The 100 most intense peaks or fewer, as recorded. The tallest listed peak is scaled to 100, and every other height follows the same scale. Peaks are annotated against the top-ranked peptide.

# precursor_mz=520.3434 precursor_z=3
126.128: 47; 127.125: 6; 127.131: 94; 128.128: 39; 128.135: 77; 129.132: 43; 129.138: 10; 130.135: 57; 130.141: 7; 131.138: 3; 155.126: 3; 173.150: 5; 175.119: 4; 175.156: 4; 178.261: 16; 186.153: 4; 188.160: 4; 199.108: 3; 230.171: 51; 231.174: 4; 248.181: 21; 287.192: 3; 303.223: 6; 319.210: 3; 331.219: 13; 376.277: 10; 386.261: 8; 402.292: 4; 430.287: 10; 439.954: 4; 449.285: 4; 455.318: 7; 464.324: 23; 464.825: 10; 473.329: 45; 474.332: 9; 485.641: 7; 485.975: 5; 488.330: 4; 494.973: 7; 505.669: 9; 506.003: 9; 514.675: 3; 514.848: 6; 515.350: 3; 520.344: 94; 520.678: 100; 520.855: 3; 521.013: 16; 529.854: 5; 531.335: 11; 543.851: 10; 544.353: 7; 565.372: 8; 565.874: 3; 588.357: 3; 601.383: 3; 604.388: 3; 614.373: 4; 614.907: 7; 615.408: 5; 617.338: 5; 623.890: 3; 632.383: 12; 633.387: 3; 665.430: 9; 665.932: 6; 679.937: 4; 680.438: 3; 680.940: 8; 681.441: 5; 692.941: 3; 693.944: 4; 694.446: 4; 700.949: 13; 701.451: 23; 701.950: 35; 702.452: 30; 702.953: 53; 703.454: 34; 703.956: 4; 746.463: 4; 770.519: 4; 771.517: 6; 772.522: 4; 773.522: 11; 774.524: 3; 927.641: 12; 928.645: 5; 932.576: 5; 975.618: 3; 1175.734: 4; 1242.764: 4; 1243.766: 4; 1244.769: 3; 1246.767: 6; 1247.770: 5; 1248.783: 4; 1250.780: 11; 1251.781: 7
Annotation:
520.68: precursor³⁺ 13C
520.34: precursor³⁺
127.13: tag reporter
128.14: tag reporter
130.14: tag reporter
230.17: intact tag
126.13: tag reporter
473.33: y2
129.13: tag reporter
128.13: tag reporter
464.32: y4²⁺
521.01: precursor³⁺ 13C2
331.22: b1
927.64: y4
632.38: b4
531.34: b3
430.29: b2
543.85: b6²⁺
376.28: y1
464.83: y4²⁺ 13C
129.14: tag reporter
474.33: y2 13C
565.37: y6²⁺
614.91: y7²⁺
544.35: b6²⁺ 13C
130.14: tag reporter
455.32: y2-H2O
127.13: tag reporter
514.85: y5²⁺
303.22: a1
928.65: y4 13C
615.41: y7²⁺ 13C
402.29: a2
614.37: b4-H2O
231.17: intact tag 13C
565.87: y6²⁺ 13C
633.39: b4 13C
515.35: y5²⁺ 13C
131.14: tag reporter
604.39: a4
Match: (+229.16)-TVTTPK(+229.16)PK(+229.16) [very high]
Modified residues: a TMT 6/10/11-plex tag on the N-terminus, a TMT 6/10/11-plex tag on K6 and a TMT 6/10/11-plex tag on K8
Elemental formula: C63[13C]12H130N13[15N]3O18
Calculated monoisotopic mass: 1558.0063 Da
Error: +1.3 ppm
Bond coverage: 6 of 7
Measured neutral mass: 1558.008 Da

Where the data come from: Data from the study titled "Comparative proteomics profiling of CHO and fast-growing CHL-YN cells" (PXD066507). The sample derives from Cricetulus griseus. Sample conditions: tmt channels: CHO-K1-IgG cells, CHL-YN-IgG cells, lung tissue (triplicates); fraction: 24. Proteolytic enzyme: trypsin. Spectra were recorded on Orbitrap Fusion Lumos using HCD fragmentation.